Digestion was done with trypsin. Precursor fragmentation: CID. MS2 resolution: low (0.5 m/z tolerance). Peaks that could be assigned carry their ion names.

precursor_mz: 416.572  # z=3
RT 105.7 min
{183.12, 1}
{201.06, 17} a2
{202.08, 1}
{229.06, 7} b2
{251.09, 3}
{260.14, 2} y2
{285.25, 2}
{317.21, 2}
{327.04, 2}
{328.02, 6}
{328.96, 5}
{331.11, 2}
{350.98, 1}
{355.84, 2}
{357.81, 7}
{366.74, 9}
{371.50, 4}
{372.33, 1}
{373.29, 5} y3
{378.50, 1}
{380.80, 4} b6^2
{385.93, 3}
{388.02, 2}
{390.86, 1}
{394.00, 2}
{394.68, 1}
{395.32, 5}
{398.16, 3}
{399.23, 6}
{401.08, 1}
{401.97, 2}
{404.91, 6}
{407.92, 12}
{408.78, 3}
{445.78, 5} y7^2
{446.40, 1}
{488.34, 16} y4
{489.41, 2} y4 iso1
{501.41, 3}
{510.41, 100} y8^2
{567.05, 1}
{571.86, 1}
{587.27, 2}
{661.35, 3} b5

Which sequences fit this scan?
1. DLERFVDIIK - firm

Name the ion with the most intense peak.
The signal at m/z 510.41 corresponds to y8^2, namely the last 8 residues (ERFVDIIK), charge 2+.

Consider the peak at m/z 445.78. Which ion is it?
m/z 445.78 is identified as y7^2, representing the last 7 residues (RFVDIIK), charge 2+.

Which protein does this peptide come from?
Adenylosuccinate lyase (purB, P12047), residues 116 to 125.